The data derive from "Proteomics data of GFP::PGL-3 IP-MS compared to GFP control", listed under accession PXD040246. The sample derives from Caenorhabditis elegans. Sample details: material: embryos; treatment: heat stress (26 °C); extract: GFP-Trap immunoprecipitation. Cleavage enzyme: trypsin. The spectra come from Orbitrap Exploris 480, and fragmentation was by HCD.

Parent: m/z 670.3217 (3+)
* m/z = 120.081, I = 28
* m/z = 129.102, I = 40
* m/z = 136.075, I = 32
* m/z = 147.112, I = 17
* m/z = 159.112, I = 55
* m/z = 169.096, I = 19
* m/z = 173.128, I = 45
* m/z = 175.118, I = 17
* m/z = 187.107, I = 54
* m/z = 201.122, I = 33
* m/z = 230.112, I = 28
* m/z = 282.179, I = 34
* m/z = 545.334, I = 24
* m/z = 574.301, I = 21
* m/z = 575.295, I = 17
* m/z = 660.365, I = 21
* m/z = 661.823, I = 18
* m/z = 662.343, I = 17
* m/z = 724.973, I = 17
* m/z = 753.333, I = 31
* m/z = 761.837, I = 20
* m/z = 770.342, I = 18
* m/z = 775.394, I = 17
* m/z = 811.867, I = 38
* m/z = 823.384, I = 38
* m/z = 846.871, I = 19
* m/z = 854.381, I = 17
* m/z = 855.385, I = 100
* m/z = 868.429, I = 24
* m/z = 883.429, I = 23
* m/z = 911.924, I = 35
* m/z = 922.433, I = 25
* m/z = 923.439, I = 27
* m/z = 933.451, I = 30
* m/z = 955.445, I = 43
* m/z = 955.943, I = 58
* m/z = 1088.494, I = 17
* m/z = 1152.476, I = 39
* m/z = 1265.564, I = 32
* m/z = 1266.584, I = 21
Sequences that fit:
1. VSISTQQLDDM[Oxidation]DDLREK, probability 99%
Mods: oxidation on M11
Formula: C81H137N23O34S
Theoretical neutral mass: 2007.9419 Da
Mass error: +0.7 ppm
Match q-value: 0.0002
Precursor neutral mass: 2007.943 Da
Residues the ladder does not order: T5-Q7, L14-E16
Peak annotations: 855.385 y(14) 2+, 955.943 y(16) 2+ iso1, 159.112 a(2), 187.107 b(2), 173.128 internal-SI-CO, 955.445 y(16) 2+, 129.102 y(1)-H2O, 1152.476 y(9), 823.384 y(14)-CH4SO 2+, 811.867 y(13) 2+, 911.924 y(15) 2+, 282.179 b(3)-H2O, 201.122 internal-SI, 1265.564 y(10), 230.112 internal-TQ, 923.439 y(16)-CH4SO 2+, 922.433 y(7), 545.334 y(4), 660.365 y(5), 846.871 y(14)-NH3 2+, 169.096 b(2)-H2O, 147.112 y(1), 775.394 y(6)